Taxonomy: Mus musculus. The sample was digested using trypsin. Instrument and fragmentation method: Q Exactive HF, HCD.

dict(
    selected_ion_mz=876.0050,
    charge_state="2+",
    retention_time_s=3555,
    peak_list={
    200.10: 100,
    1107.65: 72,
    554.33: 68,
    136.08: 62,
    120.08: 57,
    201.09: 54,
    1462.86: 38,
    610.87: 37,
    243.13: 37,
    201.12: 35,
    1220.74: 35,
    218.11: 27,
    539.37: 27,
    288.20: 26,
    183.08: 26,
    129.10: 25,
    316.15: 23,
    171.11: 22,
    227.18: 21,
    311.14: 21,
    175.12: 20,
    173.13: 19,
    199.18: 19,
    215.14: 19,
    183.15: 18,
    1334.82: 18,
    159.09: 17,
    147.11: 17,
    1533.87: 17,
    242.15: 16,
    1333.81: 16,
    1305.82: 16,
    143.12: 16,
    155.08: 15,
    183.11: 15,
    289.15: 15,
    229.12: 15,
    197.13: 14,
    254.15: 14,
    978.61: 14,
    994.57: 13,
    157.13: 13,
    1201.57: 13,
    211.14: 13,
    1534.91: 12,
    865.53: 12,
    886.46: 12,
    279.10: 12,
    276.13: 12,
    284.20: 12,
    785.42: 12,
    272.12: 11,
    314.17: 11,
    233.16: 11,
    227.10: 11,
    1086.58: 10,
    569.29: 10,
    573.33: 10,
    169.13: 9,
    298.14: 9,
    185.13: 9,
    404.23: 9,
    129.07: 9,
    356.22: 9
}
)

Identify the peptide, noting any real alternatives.
IGLVRPGTALELLEAQA (confidence 99%)

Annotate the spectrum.
* 143.12 = a2
* 171.11 = b2
* 200.10 = y2-H2O
* 201.09 = y2-NH3
* 218.11 = y2
* 272.12 = y3-NH3
* 284.20 = b3
* 289.15 = y3
* 314.17 = internal ALE
* 356.22 = internal LEL
* 539.37 = b5
* 554.33 = b11²⁺
* 569.29 = internal PGTALE
* 610.87 = b12²⁺
* 865.53 = b9
* 978.61 = b10
* 1107.65 = b11
* 1220.74 = b12
* 1462.86 = b14

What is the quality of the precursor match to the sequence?
That is an error of -2.0 ppm, since the calculated m/z is 876.0067.

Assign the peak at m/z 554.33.
The m/z 554.33 peak is b11²⁺, meaning the first 11 residues (IGLVRPGTALE), charge 2+.